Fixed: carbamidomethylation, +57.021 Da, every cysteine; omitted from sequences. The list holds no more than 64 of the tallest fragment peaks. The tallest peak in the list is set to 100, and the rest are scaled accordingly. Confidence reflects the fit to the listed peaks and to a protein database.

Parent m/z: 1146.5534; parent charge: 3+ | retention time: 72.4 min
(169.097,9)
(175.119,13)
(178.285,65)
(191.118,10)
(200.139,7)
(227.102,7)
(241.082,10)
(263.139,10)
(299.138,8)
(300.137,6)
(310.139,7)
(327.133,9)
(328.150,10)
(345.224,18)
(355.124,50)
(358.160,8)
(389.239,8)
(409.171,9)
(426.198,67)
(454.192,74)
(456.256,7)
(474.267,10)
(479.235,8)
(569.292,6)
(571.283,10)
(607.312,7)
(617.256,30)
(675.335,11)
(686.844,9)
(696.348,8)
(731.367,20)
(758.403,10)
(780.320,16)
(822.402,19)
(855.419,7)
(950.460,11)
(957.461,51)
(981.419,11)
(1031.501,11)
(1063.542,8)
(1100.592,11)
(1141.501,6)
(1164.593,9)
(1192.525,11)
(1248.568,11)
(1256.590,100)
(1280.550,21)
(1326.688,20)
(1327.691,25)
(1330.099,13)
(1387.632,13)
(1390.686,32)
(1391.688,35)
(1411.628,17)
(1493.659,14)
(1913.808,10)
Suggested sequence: AFLDEVDQLSQQNISMDLPETLQSQAM[Oxidation]LEK - probable
PTMs: oxidation on M27
Formula: C146H237N37O54S2
Theoretical neutral mass: 3436.6378 Da
Backbone bonds with an ion: 9 of 29
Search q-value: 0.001
Protein: Protein HemX (hemX, P09127)
Protein positions: 326-355
Protein's organism: Escherichia coli
Observed mass: 3436.638 Da
Order not fixed by the main ion series: A1-V6, D7-L9, S10-L18, P19-E20, S24-Q25, A26-M27, L28-K30
Marked peaks:
a2: 191.118
y3: 389.239
y5: 607.312
b6: 675.335
y12-H2O(2+): 686.844
y7-CH4SO: 758.403
y7: 822.402
y8: 950.460
b9: 1031.501
y9: 1063.542
y10-CH4SO: 1100.592
y10: 1164.593
y12-CH4SO: 1326.688
y12-CH4SO isotope: 1327.691
y12: 1390.686
y12 isotope: 1391.688

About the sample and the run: Source organism: Escherichia coli. Sample conditions: run type: fraction series; strain: K12; material: affinity pull-down eluate from cell lysate; genotype: SPA-tagged yacL; treatment: anti-FLAG pull-down, bait YacL; extract: sulfo-SDA crosslinked tryptic peptides, peptide size exclusion fraction; fraction: SEC fraction 06. Proteins were digested with trypsin. Instrument for these spectra: Orbitrap Fusion Lumos.